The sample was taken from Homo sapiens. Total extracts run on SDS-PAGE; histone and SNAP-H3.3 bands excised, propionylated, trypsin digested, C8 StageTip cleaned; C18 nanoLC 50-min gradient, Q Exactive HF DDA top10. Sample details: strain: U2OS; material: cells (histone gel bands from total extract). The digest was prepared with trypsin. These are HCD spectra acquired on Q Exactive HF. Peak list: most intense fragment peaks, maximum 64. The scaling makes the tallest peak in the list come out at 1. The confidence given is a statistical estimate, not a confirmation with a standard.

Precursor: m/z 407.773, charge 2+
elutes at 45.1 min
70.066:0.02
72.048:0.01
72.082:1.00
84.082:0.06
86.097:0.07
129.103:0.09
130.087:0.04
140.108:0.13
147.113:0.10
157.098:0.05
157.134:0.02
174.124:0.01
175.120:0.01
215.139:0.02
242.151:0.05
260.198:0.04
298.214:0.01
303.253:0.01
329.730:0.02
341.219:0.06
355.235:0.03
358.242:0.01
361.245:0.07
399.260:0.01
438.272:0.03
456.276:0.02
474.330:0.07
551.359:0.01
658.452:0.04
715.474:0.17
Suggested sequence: VGK[Propionyl]LTLK (90%)
Formula: C38H71N9O10 | Calculated mass: 813.5324 Da | Matched intensity: 88% | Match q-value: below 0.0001 | Protein: RuvB-like 2 (RUVBL2, Q9Y230) | Organism: Homo sapiens | Precursor neutral mass: 813.531 Da | Order not shown by the fragments: none
What each peak is: 147.113 y1 +K, 260.198 y2 +L, 361.245 y3 +T, 474.330 y4 +L, 658.452 y5 +K[Propionyl], 329.730 y5^2+, 715.474 y6 +G, 358.242 y6^2+, 157.098 b2 +VG, 341.219 b3 +K[Propionyl], 130.087 y1-NH3, 129.103 a2, 399.260 parent-NH3^2+, 215.139 LT internal, 242.151 GK[Propionyl] internal, 298.214 K[Propionyl]L internal, 355.235 GK[Propionyl]L internal, 72.082 immonium V, 84.082 immonium K-NH3, 86.097 immonium L/I